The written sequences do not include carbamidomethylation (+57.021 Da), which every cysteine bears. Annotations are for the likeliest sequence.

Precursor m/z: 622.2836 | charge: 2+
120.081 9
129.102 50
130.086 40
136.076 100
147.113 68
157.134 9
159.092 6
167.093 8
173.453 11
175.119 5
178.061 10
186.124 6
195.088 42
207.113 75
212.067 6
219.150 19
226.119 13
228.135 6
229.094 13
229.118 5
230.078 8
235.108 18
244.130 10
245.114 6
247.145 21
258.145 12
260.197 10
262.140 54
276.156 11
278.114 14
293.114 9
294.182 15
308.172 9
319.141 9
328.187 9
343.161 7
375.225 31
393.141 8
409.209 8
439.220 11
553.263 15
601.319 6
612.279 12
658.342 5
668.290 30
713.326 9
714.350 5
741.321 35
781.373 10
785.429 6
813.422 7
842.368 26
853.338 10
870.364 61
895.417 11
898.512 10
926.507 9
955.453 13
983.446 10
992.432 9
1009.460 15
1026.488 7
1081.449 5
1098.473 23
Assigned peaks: 129.102 [y1-H2O] | 130.086 [y1-NH3] | 136.076 [imm(Y)] | 147.113 [y1] | 207.113 [a2] | 235.108 [b2] | 258.145 [y2-H2O] | 276.156 [y2] | 343.161 [internal-NID] | 393.141 [internal-DNY] | 439.220 [y3] | 553.263 [y4] | 668.290 [y5] | 781.373 [y6] | 895.417 [y7] | 992.432 [y8-NH3] | 1009.460 [y8]
Leading candidate: AYNNIDNYEK (99%)
Modifications: none
Elemental formula: C54H78N14O20
Calculated mass: 1242.5517 Da
Mass error: +0.8 ppm
Explained intensity: 43%
Bonds covered: 8 of 9
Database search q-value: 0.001
Measured neutral mass: 1242.553 Da
Order not shown by the fragments: A1-Y2
Probable second peptide in the scan: REYYEELDK, charge 2, m/z 622.79; its peaks: 262.140 [y2] | 375.225 [y3] | 612.279 [b4] | 741.321 [b5] | 870.364 [b6] | 983.446 [b7] | 1098.473 [b8]

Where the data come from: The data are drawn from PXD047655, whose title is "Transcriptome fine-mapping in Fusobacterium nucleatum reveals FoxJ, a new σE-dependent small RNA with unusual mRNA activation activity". The sample was taken from Fusobacterium nucleatum subsp. nucleatum ATCC 23726. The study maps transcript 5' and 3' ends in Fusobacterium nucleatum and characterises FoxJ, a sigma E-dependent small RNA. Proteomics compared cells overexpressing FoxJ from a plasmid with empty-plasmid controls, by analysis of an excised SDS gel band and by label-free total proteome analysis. Experimental condition: strain: ATCC 23726; material: cells; genome: NZ_CP028109.1. Proteolysis was carried out with trypsin. Tandem mass spectra were obtained on Orbitrap Fusion by means of HCD fragmentation.